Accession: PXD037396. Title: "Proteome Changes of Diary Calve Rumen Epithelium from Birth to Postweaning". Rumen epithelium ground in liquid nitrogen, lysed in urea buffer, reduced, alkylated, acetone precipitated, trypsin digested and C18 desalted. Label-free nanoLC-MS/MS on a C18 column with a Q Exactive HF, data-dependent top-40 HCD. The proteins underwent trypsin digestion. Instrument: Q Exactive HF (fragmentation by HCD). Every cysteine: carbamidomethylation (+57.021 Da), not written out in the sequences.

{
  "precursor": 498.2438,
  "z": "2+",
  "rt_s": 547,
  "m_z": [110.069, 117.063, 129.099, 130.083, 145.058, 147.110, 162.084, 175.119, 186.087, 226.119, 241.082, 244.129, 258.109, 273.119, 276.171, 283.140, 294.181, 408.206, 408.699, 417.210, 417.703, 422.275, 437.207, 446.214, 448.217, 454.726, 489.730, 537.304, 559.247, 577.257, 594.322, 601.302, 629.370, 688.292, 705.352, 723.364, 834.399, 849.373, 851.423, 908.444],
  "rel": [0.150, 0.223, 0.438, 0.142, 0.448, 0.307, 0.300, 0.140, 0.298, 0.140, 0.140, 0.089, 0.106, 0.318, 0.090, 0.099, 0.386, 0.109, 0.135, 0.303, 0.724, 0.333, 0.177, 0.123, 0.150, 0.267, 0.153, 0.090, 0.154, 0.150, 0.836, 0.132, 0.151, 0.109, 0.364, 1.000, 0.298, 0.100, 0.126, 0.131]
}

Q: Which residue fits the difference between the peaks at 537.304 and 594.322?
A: The spacing comes out at 57.018. That corresponds to glycine (G), residue mass 57.021.

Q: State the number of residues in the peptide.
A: Length: 9 residues.

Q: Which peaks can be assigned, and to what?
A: int. GQ = 186.09, int. DK = 244.13, int. QE = 258.11, b3 = 273.12, y2-H2O = 276.17, y2 = 294.18, y7-H2O²⁺ = 417.21, y7-NH3²⁺ = 417.70, y3 = 422.28, y8-NH3²⁺ = 446.21, int. GDKF = 448.22, y8²⁺ = 454.73, p-NH3²⁺ = 489.73, y4 = 537.30, y5 = 594.32, y6-H2O = 705.35, y6 = 723.36, y7-NH3 = 834.40, b8 = 849.37, y7 = 851.42, y8 = 908.44

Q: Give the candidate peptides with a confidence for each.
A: SGQEGDKFK
Confidence: 0.99
Other candidates: none

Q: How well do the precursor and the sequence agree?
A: The calculated m/z equals 498.2433; accordingly, the error equals +1.1 ppm.

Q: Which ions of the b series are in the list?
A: b3 and b8.

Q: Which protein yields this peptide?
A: Protein S100-A2 (S100A2, P10462), residues 20 to 28.

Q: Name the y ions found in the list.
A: y2, y3, y4, y5, y6, y7 and y8.